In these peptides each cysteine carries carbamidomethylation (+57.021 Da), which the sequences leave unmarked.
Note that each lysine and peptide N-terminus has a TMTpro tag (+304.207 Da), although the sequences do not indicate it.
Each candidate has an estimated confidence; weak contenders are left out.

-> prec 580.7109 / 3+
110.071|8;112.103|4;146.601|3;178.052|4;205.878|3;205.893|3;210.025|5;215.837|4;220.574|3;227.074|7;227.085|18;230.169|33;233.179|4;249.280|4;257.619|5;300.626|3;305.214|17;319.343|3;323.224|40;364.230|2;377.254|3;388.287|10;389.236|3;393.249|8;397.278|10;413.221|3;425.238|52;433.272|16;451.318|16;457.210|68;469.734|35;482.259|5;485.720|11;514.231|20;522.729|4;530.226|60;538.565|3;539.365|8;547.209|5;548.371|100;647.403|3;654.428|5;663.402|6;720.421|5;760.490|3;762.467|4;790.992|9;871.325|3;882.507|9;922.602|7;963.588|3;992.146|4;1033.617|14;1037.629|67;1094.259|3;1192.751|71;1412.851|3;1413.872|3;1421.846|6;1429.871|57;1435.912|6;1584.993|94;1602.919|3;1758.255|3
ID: QLKVDPK (confidence 98%)
PTMs: only the fixed ones
Error: -1.0 ppm
Backbone bonds with an ion: 5 of 6
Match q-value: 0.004
Neutral mass: 1739.111 Da
Order taken from the database: L2-K3
Fragment ions: {"intact tag": 305.214, "b1": 433.272, "y1": 451.318, "b4^2": 539.365, "y2": 548.371, "internal-KVD": 647.403, "y6^2": 654.428, "y3": 663.402, "internal-LKVD": 760.490, "y4": 762.467, "b5": 1192.751}

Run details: The proteins had been digested by trypsin. Tandem mass spectra were obtained on Orbitrap Exploris 480. The software merged each recognised isotope cluster into one peak at charge 1.